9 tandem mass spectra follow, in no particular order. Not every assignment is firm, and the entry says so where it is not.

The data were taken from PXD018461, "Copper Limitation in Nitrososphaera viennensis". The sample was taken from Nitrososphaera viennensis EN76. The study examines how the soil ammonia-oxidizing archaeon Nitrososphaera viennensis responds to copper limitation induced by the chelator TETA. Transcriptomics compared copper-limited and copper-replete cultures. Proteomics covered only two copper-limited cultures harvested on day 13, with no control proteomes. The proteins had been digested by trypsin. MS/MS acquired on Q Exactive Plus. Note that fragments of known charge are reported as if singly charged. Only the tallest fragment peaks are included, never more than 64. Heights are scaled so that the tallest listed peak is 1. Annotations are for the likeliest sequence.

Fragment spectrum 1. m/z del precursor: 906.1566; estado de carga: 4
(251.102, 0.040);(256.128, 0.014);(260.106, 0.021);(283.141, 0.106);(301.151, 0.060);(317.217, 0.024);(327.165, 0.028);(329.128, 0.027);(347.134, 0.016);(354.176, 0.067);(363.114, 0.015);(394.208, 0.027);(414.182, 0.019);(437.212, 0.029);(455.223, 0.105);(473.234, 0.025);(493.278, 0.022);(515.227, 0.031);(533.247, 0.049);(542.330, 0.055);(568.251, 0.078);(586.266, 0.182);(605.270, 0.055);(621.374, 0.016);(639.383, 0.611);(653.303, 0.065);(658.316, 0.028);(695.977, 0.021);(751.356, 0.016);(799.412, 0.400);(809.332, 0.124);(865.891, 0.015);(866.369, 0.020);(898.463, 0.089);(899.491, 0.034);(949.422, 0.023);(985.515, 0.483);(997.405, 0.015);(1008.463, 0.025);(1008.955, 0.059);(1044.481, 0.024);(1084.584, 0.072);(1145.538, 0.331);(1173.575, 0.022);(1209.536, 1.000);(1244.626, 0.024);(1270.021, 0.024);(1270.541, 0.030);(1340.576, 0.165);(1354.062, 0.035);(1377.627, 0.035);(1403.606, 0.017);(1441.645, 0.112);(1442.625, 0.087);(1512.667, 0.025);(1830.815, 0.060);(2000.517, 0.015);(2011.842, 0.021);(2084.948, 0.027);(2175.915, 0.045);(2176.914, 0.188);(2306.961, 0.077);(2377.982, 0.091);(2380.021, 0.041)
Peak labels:
317.217 y3
542.330 y5
639.383 y6
799.412 y7
985.515 y9
1084.584 y10
1244.626 y11
809.332 b7
1008.463 b16^2
2175.915 b17
2306.961 b18
2377.982 b19
1354.062 b22-NH3^2
1403.606 b23-NH3^2
251.102 a2
363.114 internal-C[+57.0215]MA
394.208 internal-PPQA
493.278 internal-PPQAV
Rank 1: DYTDKADPIREHDC[+57.0215]IWC[+57.0215]MAC[+57.0215]VSVC[+57.0215]PPQAVK
How sure: 90%
Close rivals: none in contention

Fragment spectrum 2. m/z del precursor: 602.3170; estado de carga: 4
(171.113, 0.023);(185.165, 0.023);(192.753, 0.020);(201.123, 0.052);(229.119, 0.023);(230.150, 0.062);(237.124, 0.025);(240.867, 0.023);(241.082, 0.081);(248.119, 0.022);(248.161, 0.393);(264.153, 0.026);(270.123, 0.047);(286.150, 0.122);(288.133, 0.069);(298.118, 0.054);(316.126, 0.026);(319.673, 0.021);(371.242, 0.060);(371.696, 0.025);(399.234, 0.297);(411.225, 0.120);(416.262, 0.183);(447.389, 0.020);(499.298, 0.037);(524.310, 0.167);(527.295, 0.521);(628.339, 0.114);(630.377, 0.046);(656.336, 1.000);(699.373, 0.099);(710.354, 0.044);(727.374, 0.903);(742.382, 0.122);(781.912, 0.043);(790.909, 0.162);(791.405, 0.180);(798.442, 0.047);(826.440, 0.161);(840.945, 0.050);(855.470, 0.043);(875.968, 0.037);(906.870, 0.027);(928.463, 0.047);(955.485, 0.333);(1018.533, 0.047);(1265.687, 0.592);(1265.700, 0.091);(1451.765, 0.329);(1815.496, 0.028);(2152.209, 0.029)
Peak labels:
248.161 y2
411.225 y3
524.310 y4
1265.687 y10
1451.765 y11
790.909 y12^2
875.968 y14^2
286.150 b2
399.234 b3
527.295 b4
264.153 b4^2
656.336 b5
727.374 b6
826.440 b7
955.485 b8
230.150 y2-H2O
781.912 y12-H2O^2
710.354 b6-NH3
371.242 a3
499.298 a4
628.339 a5
798.442 a7
171.113 internal-AV
201.123 internal-VE-CO
229.119 internal-VE
791.405 y12^2 isotope
Rank 1: RELQEAVEWPLRYPDLYTK
How sure: 99%
Close rivals: none in contention

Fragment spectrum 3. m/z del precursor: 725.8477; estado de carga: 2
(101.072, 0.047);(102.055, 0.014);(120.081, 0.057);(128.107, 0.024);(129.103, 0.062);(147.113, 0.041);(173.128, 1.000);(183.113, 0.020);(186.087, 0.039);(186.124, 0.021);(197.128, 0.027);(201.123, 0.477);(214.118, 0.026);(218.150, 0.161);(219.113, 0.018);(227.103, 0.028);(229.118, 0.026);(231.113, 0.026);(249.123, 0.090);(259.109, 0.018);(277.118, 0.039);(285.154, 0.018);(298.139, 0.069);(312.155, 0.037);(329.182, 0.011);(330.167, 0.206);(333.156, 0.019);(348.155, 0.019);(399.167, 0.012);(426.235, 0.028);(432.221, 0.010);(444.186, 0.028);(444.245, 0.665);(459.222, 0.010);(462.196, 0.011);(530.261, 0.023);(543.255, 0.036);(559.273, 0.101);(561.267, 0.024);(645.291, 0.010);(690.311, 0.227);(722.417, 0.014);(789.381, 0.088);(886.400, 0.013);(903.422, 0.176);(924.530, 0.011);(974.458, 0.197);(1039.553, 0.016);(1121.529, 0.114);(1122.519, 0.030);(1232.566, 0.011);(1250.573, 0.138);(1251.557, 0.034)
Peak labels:
147.113 y1
218.150 y2
444.245 y4
559.273 y5
690.311 y6
789.381 y7
903.422 y8
974.458 y9
1121.529 y10
561.267 y10^2
1250.573 y11
201.123 b2
330.167 b3
129.103 y1-H2O
329.182 y3-H2O
426.235 y4-H2O
886.400 y8-NH3
1232.566 y11-H2O
183.113 b2-H2O
312.155 b3-H2O
459.222 b4-H2O
530.261 b5-H2O
645.291 b6-NH3
173.128 a2
186.087 internal-AN
186.124 internal-NV-CO
214.118 internal-NV
219.113 internal-FA
227.103 internal-PE
229.118 internal-VE
249.123 internal-EF-CO
259.109 internal-EF-H2O
277.118 internal-EF
285.154 internal-ANV
298.139 internal-PEA
333.156 internal-FAN
348.155 internal-EFA
432.221 internal-FANV
462.196 internal-EFAN
102.055 imm(E)
120.081 imm(F)
Rank 1: TVEFANVMDPEAK
How sure: 99%
Close rivals: none in contention

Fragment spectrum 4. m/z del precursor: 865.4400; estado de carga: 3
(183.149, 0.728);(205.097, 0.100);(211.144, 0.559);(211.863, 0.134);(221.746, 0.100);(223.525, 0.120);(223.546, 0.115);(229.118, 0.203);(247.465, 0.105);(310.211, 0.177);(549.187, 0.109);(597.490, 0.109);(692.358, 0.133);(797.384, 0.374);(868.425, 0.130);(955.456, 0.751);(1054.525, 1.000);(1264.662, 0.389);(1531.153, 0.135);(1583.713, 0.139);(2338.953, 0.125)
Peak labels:
797.384 y7
868.425 y8
955.456 y9
1054.525 y10
1264.662 y12
229.118 b2
183.149 internal-PI-CO
205.097 internal-GF
211.144 internal-PI
310.211 internal-PIV
Rank 1: LDELGVDAIEAGFPIVSAGEMYAVK
How sure: 90%
Close rivals: none in contention

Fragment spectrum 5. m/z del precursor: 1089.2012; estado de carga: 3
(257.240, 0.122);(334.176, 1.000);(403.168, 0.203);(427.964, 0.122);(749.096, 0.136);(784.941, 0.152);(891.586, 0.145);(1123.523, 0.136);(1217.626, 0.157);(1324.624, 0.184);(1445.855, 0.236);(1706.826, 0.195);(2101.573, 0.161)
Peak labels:
1706.826 y15
334.176 b3
403.168 internal-C[+57.0215]LE
Rank 1: GLYLTAC[+57.0215]LEFLDYPVINKFQTAETC[+57.0215]GNK
How sure: 60%
Close rivals: none in contention

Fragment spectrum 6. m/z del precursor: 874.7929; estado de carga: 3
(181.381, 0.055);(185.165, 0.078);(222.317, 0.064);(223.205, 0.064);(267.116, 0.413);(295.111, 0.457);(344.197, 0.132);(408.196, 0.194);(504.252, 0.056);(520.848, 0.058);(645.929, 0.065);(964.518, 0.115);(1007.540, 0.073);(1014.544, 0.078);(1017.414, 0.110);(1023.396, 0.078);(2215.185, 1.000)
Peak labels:
964.518 y15^2
2215.185 y18
295.111 b2
408.196 b3
344.197 b3-CH4SO
267.116 a2
Rank 1: M[+15.9949]FISTVETIYQIIPYYEALRR
How sure: 60%
Close rivals: none in contention

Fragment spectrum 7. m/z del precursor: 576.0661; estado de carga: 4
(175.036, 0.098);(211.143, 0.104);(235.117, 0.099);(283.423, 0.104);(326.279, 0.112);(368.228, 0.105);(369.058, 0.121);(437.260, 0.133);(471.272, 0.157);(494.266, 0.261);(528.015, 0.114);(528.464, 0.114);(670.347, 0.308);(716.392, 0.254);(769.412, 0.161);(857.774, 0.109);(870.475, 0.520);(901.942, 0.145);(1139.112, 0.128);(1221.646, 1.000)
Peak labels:
494.266 y9^2
1221.646 y11
716.392 y13^2
670.347 b6
769.412 b7
870.475 b8
211.143 internal-PI
235.117 internal-PH
Rank 1: IGRIDDVTPIPHDTTRKPGGR
How sure: 90%
Close rivals: none in contention

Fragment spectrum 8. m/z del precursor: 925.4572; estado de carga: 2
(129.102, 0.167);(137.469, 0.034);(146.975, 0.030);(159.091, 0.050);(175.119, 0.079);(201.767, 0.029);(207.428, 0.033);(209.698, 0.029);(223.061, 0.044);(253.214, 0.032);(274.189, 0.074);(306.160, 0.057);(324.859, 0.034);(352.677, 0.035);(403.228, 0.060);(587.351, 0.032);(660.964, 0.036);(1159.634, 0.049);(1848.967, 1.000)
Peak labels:
175.119 y1
274.189 y2
403.228 y3
587.351 y5
1159.634 y10
306.160 a2
159.091 imm(W)
Rank 1: WFNNEDLTDKAIEVR
How sure: 90%
Close rivals: none in contention

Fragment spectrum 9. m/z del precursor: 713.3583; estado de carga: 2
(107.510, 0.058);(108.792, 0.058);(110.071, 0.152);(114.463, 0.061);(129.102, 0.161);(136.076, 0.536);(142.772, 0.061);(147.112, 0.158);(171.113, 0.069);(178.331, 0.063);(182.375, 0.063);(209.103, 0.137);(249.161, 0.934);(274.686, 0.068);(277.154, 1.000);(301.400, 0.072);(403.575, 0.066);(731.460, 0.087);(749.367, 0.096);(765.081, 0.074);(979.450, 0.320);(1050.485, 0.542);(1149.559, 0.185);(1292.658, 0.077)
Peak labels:
147.112 y1
749.367 y7
979.450 y9
1050.485 y10
1149.559 y11
277.154 b2
129.102 y1-H2O
249.161 a2
171.113 internal-VA
136.076 imm(Y)
Rank 1: LYVATESALDESK
How sure: 90%
Close rivals: none in contention